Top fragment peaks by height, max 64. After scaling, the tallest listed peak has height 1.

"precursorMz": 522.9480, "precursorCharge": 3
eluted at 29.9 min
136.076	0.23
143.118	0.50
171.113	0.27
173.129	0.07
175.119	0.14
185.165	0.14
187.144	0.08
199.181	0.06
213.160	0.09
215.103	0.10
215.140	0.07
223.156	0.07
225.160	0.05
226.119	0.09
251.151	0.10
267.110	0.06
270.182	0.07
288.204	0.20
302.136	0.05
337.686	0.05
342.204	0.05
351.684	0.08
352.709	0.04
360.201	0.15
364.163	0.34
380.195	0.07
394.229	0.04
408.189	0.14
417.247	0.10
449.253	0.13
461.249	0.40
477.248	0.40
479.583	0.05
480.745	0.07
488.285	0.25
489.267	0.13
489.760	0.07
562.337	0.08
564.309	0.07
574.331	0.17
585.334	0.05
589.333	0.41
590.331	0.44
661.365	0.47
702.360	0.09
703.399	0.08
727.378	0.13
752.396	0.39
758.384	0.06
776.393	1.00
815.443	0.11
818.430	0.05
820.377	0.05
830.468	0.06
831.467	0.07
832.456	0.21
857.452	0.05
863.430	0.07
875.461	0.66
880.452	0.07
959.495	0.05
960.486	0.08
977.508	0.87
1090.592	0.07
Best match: IPEHIPQYTAELR
Match probability: 99%
Other contenders: none close
Chemical formula: C71H111N19O21 | Cleavages seen: 10 of 12 | Observed mass: 1565.822 Da | Order not fixed by the main ion series: P2-H4
Fragment ions:
136.076	0.23 Y immonium
143.118	0.50 unassigned
171.113	0.27 unassigned
173.129	0.07 unassigned
175.119	0.14 y1
185.165	0.14 unassigned
187.144	0.08 unassigned
199.181	0.06 unassigned
213.160	0.09 unassigned
215.103	0.10 unassigned
215.140	0.07 unassigned
223.156	0.07 unassigned
225.160	0.05 unassigned
226.119	0.09 unassigned
251.151	0.10 unassigned
267.110	0.06 unassigned
270.182	0.07 unassigned
288.204	0.20 y2
302.136	0.05 internal-TAE
337.686	0.05 unassigned
342.204	0.05 unassigned
351.684	0.08 unassigned
352.709	0.04 unassigned
360.201	0.15 unassigned
364.163	0.34 internal-PEH
380.195	0.07 internal-EHI
394.229	0.04 unassigned
408.189	0.14 unassigned
417.247	0.10 y3
449.253	0.13 a4
461.249	0.40 unassigned
477.248	0.40 b4
479.583	0.05 unassigned
480.745	0.07 unassigned
488.285	0.25 y4
489.267	0.13 unassigned
489.760	0.07 b8^2+
562.337	0.08 a5
564.309	0.07 unassigned
574.331	0.17 unassigned
585.334	0.05 unassigned
589.333	0.41 y5
590.331	0.44 b5
661.365	0.47 unassigned
702.360	0.09 internal-PEHIPQ
703.399	0.08 unassigned
727.378	0.13 y12^2+
752.396	0.39 y6
758.384	0.06 unassigned
776.393	1.00 unassigned
815.443	0.11 b7
818.430	0.05 unassigned
820.377	0.05 unassigned
830.468	0.06 unassigned
831.467	0.07 unassigned
832.456	0.21 unassigned
857.452	0.05 unassigned
863.430	0.07 y7-NH3
875.461	0.66 unassigned
880.452	0.07 y7
959.495	0.05 y8-H2O
960.486	0.08 unassigned
977.508	0.87 y8
1090.592	0.07 y9

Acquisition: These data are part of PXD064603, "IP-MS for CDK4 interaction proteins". The sample was taken from Homo sapiens. Flag immunoprecipitation-mass spectrometry was used to find proteins that interact with CDK4, seeking deubiquitinases that control CDK4 stability. HEK-293T cells were transfected with Flag-tagged CDK4 or an empty Flag vector and the anti-Flag pull-downs were compared. Conditions of this sample: strain: HEK-293T; material: cells; genotype: Flag empty vector; treatment: anti-Flag immunoprecipitation; time: 48 h after transfection; extract: Flag M2-agarose pull-down, SDS-PAGE. enzyme=trypsin. The instrument was Orbitrap Fusion Lumos, and the fragmentation method was HCD.